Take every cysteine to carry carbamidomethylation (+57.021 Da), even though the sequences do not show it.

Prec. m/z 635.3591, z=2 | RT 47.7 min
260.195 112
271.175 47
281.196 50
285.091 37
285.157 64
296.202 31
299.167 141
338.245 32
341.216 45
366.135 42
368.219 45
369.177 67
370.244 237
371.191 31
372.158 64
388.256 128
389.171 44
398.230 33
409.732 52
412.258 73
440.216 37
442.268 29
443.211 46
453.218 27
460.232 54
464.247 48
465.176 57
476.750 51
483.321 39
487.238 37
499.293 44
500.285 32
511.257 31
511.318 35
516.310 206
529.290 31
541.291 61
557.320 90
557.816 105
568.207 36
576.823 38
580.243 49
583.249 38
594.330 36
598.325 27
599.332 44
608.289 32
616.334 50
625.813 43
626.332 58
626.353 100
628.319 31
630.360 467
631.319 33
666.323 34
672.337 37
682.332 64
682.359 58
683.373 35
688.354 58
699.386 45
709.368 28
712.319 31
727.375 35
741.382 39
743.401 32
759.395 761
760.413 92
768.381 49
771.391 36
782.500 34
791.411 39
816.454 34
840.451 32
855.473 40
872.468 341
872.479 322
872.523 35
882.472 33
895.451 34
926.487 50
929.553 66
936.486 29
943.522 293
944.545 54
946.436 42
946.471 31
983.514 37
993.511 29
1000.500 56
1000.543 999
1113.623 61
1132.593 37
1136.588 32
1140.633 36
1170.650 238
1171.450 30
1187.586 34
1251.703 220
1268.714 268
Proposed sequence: VGIGAIENQQLK - very high, 99%
Modified residues: none
Chemical formula: C55H96N16O18
Mass error: -4.1 ppm
Backbone bonds with an ion: 10 of 11
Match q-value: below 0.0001
Observed mass: 1268.704 Da
Peak assignments: y2 at 260.20, y3-H2O at 370.24, y6-H2O++ at 371.19, y3 at 388.26, y4-NH3 at 499.29, b6 at 511.32, y4 at 516.31, y10++ at 557.32, y10++ isotope at 557.82, y11-H2O++ at 576.82, precursor-H2O++ at 626.35, y5 at 630.36, y6-H2O at 741.38, y6 at 759.40, y7-NH3 at 855.47, y7 at 872.48, b9 at 882.47, y8-NH3 at 926.49, y8 at 943.52, y9-NH3 at 983.51, b10-NH3 at 993.51, y9 at 1000.54, y10 at 1113.62, y11 at 1170.65

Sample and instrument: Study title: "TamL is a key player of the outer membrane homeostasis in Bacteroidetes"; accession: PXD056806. Species sampled: Flavobacterium johnsoniae. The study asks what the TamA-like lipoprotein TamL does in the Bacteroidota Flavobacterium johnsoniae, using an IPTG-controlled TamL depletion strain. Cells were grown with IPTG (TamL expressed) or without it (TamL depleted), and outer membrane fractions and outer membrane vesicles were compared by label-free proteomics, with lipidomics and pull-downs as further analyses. Sample details: medium: CYE medium. Digestion: trypsin. Instrument of acquisition: timsTOF Pro.